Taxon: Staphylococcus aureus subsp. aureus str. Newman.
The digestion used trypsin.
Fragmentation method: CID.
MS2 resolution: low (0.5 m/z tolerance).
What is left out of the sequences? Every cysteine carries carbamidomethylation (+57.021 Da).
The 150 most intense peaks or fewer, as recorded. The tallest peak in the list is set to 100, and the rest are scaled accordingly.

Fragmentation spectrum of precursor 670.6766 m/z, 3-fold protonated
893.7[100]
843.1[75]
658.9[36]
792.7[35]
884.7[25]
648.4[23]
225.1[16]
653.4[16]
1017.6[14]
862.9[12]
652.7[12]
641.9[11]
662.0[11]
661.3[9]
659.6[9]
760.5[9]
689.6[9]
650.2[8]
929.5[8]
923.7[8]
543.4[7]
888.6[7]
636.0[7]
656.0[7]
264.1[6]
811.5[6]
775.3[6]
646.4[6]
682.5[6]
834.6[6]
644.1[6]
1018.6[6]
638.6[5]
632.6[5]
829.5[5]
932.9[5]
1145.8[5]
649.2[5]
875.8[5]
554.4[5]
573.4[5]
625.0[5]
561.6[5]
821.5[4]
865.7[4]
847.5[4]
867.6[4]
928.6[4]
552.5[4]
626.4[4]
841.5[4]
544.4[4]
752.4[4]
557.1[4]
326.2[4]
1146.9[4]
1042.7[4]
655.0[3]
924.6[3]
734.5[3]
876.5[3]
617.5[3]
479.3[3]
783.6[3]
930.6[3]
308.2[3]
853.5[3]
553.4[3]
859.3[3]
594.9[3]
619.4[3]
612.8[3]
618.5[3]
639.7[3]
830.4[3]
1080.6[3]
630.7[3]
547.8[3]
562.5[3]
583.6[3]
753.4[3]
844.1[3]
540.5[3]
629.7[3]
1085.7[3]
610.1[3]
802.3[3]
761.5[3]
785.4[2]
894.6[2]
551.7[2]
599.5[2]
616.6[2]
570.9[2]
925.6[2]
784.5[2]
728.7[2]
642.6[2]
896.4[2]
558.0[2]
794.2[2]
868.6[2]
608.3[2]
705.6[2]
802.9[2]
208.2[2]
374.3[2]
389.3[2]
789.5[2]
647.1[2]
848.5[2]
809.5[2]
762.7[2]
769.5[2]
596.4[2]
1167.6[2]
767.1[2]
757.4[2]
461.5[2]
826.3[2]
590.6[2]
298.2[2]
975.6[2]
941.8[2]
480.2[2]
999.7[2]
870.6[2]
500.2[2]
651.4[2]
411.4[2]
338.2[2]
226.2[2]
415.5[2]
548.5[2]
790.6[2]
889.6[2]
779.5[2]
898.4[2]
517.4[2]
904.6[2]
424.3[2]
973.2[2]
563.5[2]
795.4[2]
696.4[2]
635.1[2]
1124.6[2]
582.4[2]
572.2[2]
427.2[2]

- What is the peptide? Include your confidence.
  1) SHTTPNNLKEIEQEIEK, probability 99%

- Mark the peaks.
  y15^2 = 893.7, y14^2 = 843.1, y13^2 = 792.7, y15-H2O^2 = 884.7, b2 = 225.1, y8 = 1017.6, y16^3 = 641.9, y7 = 888.6, y5 = 646.4, y8+i = 1018.6, b7 = 752.4, b3 = 326.2, y3 = 389.3, y7+i = 889.6

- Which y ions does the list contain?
  y3, y5, y7, y8, y13, y14, y15 and y16.

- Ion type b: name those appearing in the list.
  b2, b3 and b7.

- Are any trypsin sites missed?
  The sequence shows 1: after K9.

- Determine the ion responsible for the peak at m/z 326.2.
  Peak m/z 326.2 -> b3: the first 3 residues (SHT), charge 1+.